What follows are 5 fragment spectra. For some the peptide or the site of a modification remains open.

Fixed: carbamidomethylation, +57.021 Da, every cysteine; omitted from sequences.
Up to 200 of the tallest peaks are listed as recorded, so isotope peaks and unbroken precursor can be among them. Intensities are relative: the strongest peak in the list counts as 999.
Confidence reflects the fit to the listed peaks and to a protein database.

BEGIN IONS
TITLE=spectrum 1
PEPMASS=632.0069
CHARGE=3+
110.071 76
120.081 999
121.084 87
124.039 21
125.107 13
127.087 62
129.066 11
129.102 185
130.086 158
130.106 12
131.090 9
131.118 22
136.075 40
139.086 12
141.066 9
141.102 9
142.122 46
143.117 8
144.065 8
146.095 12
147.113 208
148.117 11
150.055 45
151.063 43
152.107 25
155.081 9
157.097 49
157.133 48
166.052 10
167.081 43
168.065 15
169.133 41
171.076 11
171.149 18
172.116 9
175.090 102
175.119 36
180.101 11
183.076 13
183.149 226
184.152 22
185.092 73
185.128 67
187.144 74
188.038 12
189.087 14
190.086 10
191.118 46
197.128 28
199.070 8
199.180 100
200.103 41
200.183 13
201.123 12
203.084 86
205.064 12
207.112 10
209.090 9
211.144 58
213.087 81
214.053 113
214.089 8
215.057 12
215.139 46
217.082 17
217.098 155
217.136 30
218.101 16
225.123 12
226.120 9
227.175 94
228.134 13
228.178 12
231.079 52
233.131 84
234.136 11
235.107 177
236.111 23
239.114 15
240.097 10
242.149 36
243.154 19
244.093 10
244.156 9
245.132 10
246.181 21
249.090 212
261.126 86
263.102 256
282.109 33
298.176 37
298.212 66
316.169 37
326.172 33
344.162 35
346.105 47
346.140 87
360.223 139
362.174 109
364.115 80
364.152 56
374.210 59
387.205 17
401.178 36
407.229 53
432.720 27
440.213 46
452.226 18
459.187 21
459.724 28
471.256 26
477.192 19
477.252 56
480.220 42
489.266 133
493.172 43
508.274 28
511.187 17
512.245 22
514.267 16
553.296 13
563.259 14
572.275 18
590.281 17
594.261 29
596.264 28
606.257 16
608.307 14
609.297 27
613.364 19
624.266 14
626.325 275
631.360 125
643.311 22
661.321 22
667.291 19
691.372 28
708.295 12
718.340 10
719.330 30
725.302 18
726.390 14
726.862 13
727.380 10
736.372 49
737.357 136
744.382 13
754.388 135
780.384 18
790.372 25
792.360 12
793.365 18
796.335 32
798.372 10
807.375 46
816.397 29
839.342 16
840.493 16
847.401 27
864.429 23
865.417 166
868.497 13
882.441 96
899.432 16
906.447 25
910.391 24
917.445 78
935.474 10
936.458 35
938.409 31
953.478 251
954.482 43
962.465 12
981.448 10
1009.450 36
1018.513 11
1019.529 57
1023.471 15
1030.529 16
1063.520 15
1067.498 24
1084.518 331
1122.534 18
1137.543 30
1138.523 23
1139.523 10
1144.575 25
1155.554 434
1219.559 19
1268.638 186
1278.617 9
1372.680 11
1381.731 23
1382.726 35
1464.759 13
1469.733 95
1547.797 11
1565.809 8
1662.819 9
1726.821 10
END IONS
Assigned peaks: 147.11: y_1 | 407.23: y_3 | 508.27: y_4 | 816.40: y_7 | 917.45: y_8 | 1030.53: y_9 | 1144.58: y_10 | 1372.68: y_12 | 1469.73: y_13 | 215.14: b_2 | 129.10: y_1-H2O | 130.09: y_1-NH3 | 899.43: y_8-H2O | 726.86: y_13-NH3^2 | 882.44: y_16-NH3^2 | 197.13: b_2-H2O | 187.14: a_2 | 626.33: precursor-NH3^3 | 110.07: Imm-H | 136.08: Imm-Y | 130.11: y_1-H2O 13C | 131.09: y_1-NH3 13C | 148.12: y_1 13C
Assignment: LTPIPDINITGNHTPYK
Probability: 95%
Share of listed intensity explained: 15% | Backbone bonds with an ion: 10 of 16 | Measured neutral mass: 1892.999 Da

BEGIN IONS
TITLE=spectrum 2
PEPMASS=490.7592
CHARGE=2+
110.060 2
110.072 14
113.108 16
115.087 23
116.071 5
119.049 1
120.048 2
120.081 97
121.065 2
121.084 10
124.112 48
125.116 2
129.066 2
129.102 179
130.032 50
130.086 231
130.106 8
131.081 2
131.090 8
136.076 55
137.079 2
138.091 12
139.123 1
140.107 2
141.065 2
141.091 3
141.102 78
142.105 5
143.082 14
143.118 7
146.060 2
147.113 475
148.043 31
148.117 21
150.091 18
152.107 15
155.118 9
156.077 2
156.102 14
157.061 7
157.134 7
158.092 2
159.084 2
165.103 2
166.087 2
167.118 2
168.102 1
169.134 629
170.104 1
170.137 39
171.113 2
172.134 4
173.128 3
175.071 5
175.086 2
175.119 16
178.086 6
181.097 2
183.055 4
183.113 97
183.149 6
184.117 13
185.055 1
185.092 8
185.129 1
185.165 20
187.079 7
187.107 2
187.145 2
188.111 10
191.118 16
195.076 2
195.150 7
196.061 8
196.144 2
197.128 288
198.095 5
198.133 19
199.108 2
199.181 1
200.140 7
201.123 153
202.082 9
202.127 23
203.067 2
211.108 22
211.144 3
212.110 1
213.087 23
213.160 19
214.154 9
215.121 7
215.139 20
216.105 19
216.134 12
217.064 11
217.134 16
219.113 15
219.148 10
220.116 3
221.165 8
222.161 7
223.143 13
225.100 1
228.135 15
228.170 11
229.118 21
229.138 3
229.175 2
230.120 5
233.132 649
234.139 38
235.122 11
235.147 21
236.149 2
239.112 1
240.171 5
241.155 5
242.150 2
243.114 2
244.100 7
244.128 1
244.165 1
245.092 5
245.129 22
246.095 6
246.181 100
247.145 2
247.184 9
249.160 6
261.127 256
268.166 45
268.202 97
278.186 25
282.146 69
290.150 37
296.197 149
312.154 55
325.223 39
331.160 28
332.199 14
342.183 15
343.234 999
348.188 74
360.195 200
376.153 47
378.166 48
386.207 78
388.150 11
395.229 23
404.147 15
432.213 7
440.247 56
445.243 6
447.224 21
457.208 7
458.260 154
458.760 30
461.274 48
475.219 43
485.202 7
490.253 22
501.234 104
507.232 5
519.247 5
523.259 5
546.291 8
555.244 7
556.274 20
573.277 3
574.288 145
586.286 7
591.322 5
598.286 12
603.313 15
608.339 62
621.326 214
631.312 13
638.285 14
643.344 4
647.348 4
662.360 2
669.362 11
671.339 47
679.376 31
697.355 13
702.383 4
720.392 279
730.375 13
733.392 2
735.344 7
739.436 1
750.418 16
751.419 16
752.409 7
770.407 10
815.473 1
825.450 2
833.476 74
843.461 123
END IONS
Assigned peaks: 147.11: y_1 | 246.18: y_2 | 343.23: y_3 | 458.26: y_4 | 621.33: y_5 | 720.39: y_6 | 833.48: y_7 | 261.13: b_2 | 360.20: b_3 | 523.26: b_4 | 638.29: b_5 | 735.34: b_6 | 129.10: y_1-H2O | 130.09: y_1-NH3 | 228.17: y_2-H2O | 325.22: y_3-H2O | 440.25: y_4-H2O | 603.31: y_5-H2O | 702.38: y_6-H2O | 815.47: y_7-H2O | 197.13: b_2-CH4SO | 243.11: b_2-H2O | 296.20: b_3-CH4SO | 342.18: b_3-H2O | 574.29: b_5-CH4SO | 671.34: b_6-CH4SO | 770.41: b_7-CH4SO | 120.05: a_1 | 233.13: a_2 | 332.20: a_3 | 458.76: precursor-CH4SO^2 | 185.09: DP-CO internal | 185.17: LV-CO internal | 213.09: DP internal | 213.16: LV internal | 312.15: DPV internal | 376.15: YDP internal | 378.17: VYD internal | 475.22: VYDP internal | 136.08: Imm-Y | 130.11: y_1-H2O 13C | 131.09: y_1-NH3 13C | 137.08: Imm-Y 13C | 148.12: y_1 13C | 198.13: b_2-CH4SO 13C | 229.18: y_2-H2O 13C | 247.18: y_2 13C
Assignment: M[Oxidation]LVYDPVK
Probability: 99%
Share of listed intensity explained: 62% | Backbone bonds with an ion: 7 of 7 | Measured neutral mass: 979.504 Da

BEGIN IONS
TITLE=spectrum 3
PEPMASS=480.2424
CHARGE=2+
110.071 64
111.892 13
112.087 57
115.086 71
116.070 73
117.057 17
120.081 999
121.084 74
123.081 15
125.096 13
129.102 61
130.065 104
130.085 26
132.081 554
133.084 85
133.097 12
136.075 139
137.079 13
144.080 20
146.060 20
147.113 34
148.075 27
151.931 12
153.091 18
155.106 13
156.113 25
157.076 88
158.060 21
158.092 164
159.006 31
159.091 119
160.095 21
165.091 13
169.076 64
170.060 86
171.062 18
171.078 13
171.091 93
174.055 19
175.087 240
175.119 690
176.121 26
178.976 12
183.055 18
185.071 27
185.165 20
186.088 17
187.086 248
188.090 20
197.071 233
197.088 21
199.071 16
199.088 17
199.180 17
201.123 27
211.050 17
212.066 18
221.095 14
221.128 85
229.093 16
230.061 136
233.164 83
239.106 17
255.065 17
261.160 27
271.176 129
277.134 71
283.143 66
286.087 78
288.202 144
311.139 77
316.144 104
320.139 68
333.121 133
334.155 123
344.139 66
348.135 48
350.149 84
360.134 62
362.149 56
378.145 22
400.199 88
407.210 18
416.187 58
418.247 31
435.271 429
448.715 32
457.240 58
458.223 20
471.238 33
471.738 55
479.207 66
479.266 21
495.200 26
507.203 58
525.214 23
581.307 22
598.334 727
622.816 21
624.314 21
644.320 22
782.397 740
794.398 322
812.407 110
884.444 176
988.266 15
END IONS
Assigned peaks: none
Assignment: no confident match
Measured neutral mass: 958.470 Da

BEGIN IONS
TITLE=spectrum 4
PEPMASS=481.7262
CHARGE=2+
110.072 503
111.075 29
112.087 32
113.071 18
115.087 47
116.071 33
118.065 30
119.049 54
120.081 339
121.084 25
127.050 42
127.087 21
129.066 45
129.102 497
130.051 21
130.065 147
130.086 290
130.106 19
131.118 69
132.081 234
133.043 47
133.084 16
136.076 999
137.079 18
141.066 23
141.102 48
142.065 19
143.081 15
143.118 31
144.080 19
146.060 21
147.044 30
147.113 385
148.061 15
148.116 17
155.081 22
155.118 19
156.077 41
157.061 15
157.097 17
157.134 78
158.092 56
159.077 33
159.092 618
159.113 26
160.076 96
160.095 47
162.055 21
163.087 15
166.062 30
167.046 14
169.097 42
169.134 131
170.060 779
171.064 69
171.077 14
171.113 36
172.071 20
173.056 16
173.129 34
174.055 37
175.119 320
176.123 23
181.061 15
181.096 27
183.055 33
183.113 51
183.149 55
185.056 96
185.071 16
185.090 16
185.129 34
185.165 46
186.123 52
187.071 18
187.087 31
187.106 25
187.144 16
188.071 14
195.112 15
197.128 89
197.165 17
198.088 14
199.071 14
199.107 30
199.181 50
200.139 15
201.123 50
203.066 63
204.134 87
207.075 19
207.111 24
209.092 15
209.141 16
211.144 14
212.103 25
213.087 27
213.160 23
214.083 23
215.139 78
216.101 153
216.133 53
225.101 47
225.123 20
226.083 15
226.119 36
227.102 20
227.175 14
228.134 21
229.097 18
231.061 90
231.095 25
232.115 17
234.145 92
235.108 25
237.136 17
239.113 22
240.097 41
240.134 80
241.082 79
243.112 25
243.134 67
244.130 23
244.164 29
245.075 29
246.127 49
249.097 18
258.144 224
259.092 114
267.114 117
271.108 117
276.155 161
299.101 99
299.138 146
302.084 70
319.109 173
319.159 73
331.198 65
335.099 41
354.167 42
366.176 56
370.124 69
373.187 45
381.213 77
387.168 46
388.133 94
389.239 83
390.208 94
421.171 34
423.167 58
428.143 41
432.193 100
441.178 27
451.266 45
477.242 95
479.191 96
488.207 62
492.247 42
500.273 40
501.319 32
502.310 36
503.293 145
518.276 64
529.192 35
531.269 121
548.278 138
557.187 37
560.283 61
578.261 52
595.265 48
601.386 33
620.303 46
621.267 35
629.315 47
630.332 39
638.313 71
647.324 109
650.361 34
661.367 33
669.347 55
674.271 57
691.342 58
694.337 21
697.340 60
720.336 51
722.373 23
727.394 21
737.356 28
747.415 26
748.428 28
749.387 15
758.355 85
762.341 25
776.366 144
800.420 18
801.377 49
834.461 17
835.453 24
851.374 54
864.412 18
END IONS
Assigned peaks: 147.11: y_1 | 276.16: y_2 | 389.24: y_3 | 647.32: y_5 | 776.37: y_6 | 129.10: y_1-H2O | 130.09: y_1-NH3 | 258.14: y_2-H2O | 500.27: y_4-H2O | 629.32: y_5-H2O | 758.36: y_6-H2O | 159.09: Imm-W | 148.12: y_1 13C | 160.10: Imm-W 13C
Assignment: WEEEIEK
Probability: 98%
Share of listed intensity explained: 20% | Backbone bonds with an ion: 5 of 6 | Measured neutral mass: 961.438 Da

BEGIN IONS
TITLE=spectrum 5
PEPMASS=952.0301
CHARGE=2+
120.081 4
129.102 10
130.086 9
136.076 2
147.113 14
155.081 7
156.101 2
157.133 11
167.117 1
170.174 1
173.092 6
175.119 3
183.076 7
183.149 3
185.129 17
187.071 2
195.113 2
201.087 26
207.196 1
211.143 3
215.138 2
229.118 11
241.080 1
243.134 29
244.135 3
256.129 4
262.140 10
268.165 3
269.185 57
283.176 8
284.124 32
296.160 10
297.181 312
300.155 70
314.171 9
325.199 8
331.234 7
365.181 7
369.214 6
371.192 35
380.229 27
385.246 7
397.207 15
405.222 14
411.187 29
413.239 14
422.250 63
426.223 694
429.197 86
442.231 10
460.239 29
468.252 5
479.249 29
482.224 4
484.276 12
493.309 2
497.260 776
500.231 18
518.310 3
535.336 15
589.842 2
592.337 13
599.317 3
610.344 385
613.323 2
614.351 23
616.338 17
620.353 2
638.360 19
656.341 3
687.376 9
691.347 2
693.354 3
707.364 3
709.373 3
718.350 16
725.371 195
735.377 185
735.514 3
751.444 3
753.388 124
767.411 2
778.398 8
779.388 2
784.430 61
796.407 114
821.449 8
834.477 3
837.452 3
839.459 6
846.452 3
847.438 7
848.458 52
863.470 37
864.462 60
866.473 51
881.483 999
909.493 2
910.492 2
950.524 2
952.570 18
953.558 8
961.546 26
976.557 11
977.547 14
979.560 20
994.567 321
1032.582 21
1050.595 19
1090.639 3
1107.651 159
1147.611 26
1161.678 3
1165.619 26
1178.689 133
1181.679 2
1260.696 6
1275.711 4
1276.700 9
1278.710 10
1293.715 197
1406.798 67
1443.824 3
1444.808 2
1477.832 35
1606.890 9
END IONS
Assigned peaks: none
Assignment: unassigned
Measured neutral mass: 1902.046 Da

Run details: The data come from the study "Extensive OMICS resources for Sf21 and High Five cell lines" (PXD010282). The study's record names Spodoptera frugiperda and Trichoplusia ni. Digestion: trypsin. Peaks come from MaxQuant's processed lists, in which most multiply charged fragments are given as 1+.